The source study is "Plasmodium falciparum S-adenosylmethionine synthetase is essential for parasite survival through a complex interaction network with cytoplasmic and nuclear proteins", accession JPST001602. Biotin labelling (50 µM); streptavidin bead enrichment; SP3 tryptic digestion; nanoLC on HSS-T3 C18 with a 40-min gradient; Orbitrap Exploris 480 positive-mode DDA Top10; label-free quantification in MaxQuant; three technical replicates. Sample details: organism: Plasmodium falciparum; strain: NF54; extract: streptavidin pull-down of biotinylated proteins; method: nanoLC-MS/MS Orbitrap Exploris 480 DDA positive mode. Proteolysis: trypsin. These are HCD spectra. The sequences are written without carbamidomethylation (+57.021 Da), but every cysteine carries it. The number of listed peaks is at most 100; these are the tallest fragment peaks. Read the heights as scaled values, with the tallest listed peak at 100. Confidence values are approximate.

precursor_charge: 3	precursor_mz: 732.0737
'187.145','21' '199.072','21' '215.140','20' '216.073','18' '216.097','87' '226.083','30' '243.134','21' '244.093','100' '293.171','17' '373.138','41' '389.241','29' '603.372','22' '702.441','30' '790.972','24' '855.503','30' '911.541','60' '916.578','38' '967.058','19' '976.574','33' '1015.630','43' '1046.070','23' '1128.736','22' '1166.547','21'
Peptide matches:
* NEELENISHLVTIVTILEK (prob. 90%)
Calculated mass: 2193.1893 Da | Mass error: +4.6 ppm | Share of listed intensity explained: 70% | Bonds covered: 7 of 18 | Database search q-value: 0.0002 | Observed mass: 2193.199 Da
Explained peaks: 389.24 = y3 +LEK | 603.37 = y5 +TI | 702.44 = y6 +V | 916.58 = y8 +TI | 1128.74 = y10 +LV | 911.54 = y16 2+ | 244.09 = b2 +NE | 373.14 = b3 +E | 967.06 = y17-H2O 2+ | 226.08 = b2-H2O | 216.10 = a2 | 187.15 = internal-TI-CO | 215.14 = internal-TI | 243.13 = internal-EL